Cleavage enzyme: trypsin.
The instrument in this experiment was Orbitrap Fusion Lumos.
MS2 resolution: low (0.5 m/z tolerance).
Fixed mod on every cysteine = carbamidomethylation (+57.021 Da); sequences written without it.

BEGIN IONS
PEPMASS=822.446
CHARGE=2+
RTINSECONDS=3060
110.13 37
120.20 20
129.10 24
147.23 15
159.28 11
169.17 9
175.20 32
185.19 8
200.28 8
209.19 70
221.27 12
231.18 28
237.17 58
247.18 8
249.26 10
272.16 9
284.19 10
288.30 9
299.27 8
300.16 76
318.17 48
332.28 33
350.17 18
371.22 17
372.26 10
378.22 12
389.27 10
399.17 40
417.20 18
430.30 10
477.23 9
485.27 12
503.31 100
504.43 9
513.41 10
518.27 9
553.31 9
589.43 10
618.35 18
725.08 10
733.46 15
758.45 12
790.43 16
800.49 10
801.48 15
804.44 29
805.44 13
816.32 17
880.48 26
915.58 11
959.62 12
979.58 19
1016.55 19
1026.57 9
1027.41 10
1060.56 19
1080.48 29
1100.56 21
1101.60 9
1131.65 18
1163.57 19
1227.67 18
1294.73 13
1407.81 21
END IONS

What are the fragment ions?
y1 = 175.20, y7 = 801.48, y9 = 959.62, y10 = 1060.56, y11 = 1131.65, y12 = 1294.73, y13 = 1407.81, b2 = 237.17, b3 = 350.17, b4 = 513.41, b3-H2O = 332.28, a2 = 209.19, a4 = 485.27

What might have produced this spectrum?
HVLYATGTTGNLIQR
Posterior probability: 0.99

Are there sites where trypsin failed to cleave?
Missed cleavages: none.

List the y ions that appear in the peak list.
y1, y7, y9, y10, y11, y12 and y13.

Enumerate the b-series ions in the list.
b2, b3 and b4.

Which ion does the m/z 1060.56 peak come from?
Ion: y10. m/z: 1060.56. Corresponds to the last 10 residues (TGTTGNLIQR), charge 1+.